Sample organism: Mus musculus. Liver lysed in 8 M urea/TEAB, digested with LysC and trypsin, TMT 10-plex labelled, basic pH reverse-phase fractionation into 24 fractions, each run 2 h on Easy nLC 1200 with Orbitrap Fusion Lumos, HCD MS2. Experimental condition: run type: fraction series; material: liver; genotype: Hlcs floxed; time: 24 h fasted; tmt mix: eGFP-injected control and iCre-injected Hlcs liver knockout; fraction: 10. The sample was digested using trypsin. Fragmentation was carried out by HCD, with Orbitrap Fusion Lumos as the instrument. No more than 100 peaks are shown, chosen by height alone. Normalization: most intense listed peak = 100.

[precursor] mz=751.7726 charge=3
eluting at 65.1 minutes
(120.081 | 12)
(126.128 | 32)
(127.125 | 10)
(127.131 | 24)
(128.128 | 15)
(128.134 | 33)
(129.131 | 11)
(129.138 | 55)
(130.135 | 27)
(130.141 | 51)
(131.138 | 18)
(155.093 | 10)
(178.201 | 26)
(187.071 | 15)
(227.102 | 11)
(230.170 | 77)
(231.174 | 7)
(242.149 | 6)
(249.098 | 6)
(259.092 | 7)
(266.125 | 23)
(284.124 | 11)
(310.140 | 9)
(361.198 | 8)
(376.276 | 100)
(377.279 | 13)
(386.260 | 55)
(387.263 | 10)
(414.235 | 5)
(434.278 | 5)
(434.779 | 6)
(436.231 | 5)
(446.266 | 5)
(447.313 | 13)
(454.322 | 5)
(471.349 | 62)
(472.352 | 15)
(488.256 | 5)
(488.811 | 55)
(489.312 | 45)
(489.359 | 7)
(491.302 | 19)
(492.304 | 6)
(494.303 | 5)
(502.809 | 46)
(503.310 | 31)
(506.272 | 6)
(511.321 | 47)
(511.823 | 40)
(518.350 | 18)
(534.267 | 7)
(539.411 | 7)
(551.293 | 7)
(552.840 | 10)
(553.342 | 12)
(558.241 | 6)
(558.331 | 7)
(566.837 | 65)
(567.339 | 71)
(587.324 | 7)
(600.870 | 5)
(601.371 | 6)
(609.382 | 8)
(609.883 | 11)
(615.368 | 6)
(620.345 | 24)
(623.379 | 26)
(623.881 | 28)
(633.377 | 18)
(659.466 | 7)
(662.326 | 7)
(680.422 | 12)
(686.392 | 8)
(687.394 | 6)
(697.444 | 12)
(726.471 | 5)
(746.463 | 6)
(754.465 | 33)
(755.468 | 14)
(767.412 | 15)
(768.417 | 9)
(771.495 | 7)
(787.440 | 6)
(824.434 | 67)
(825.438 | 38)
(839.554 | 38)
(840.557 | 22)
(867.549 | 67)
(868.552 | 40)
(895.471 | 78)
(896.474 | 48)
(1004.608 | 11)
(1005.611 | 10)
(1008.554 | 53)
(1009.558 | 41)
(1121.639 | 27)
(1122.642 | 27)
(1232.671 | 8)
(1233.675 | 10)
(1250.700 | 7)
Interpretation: LK[TMT6plex]PEGLHQLLAGFEDK[TMT6plex]
Reliability: near certain
Chemical formula: C98[13C]8H171N23[15N]2O28
Intensity explained: 75%
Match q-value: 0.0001
Protein match: Inosine triphosphate pyrophosphatase (Itpa, Q9D892)
Protein's organism: Mus musculus
Observed mass: 2252.296 Da
Residues whose order the peaks leave open: L1-K2, P3-E4
Labelled peaks:
* 120.081 = immonium F
* 126.128 = tag reporter
* 127.125 = tag reporter
* 127.131 = tag reporter
* 128.128 = tag reporter
* 128.134 = tag reporter
* 129.131 = tag reporter
* 129.138 = tag reporter
* 130.135 = tag reporter
* 130.141 = tag reporter
* 131.138 = tag reporter
* 187.071 = internal-EG
* 227.102 = internal-PE
* 230.170 = cleaved tag
* 231.174 = cleaved tag 13C
* 242.149 = internal-QL
* 266.125 = internal-HQ
* 284.124 = internal-PEG
* 376.276 = y(1)
* 377.279 = y(1) 13C
* 434.278 = b(6)(2+)
* 434.779 = b(6)(2+) 13C
* 436.231 = internal-GLHQ
* 454.322 = b(2)-NH3
* 471.349 = b(2)
* 472.352 = b(2) 13C
* 491.302 = y(2)
* 492.304 = y(2) 13C
* 502.809 = b(7)(2+)
* 503.310 = b(7)(2+) 13C
* 534.267 = internal-PEGLH
* 566.837 = b(8)(2+)
* 567.339 = b(8)(2+) 13C
* 620.345 = y(3)
* 623.379 = b(9)(2+)
* 623.881 = b(9)(2+) 13C
* 662.326 = internal-PEGLHQ
* 680.422 = b(4)-NH3
* 697.444 = b(4)
* 726.471 = a(5)
* 754.465 = b(5)
* 755.468 = b(5) 13C
* 767.412 = y(4)
* 768.417 = y(4) 13C
* 824.434 = y(5)
* 825.438 = y(5) 13C
* 839.554 = a(6)
* 840.557 = a(6) 13C
* 867.549 = b(6)
* 868.552 = b(6) 13C
* 895.471 = y(6)
* 896.474 = y(6) 13C
* 1004.608 = b(7)
* 1005.611 = b(7) 13C
* 1008.554 = y(7)
* 1009.558 = y(7) 13C
* 1121.639 = y(8)
* 1122.642 = y(8) 13C
* 1232.671 = y(9)-NH3
* 1233.675 = y(9)-NH3 13C